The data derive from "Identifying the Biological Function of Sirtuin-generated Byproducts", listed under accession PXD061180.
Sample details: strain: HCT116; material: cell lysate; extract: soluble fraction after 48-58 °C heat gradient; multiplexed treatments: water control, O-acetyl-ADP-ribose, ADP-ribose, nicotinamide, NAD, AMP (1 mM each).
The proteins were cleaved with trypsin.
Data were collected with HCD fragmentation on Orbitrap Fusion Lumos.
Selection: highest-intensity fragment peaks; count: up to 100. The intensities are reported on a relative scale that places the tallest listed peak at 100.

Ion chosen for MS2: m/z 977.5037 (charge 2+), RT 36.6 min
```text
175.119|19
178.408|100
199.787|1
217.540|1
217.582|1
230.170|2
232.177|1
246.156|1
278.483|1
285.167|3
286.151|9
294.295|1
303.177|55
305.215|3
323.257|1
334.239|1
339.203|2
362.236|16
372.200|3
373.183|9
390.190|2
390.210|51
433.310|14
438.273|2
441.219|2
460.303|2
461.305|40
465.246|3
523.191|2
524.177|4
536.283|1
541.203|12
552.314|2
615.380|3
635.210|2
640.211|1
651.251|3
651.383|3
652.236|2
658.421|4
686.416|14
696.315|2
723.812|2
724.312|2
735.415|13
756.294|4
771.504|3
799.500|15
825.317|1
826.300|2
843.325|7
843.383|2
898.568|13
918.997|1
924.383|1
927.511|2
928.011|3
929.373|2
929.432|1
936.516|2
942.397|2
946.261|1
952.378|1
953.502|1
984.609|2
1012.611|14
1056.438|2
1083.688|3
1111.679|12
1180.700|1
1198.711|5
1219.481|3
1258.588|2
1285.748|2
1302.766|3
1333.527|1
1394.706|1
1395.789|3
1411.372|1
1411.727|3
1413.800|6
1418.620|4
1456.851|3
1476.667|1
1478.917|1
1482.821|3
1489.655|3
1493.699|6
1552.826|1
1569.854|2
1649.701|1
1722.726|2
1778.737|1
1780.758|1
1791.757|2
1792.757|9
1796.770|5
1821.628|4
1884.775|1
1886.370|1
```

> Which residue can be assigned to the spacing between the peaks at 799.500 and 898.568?
The separation is 99.068, consistent with valine (V) at residue mass 99.068.

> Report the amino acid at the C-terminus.
R = arginine.

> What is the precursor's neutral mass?
In daltons, 1952.993, from (m/z − 1.00728) × 2.

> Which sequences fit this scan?
(+304.21)-GVPGAIVNVSSQC(+47.98)SQR
Match probability: 90%

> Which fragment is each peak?
175.119: y1, 285.167: y2-18, 286.151: y2-17, 303.177: y2, 305.215: tag ion, 334.239: a1, 339.203: PGAI internal, 362.236: b1, 372.200: y3-18, 373.183: y3-17, 390.210: y3, 433.310: a2, 438.273: PGAIV internal, 461.305: b2, 523.191: y4-18, 524.177: y4-17, 541.203: y4, 552.314: PGAIVN internal, 615.380: b4, 651.251: y5-18, 652.236: y5-17, 658.421: a5, 686.416: b5, 756.294: y6, 771.504: a6, 799.500: b6, 825.317: y7-18, 826.300: y7-17, 843.325: y7, 898.568: b7, 924.383: y8-18, 942.397: y8, 1012.611: b8, 1056.438: y9, 1083.688: a9, 1111.679: b9, 1180.700: b10-18, 1198.711: b10, 1285.748: b11, 1395.789: b12-18, 1413.800: b12, 1476.667: y14-17, 1493.699: y14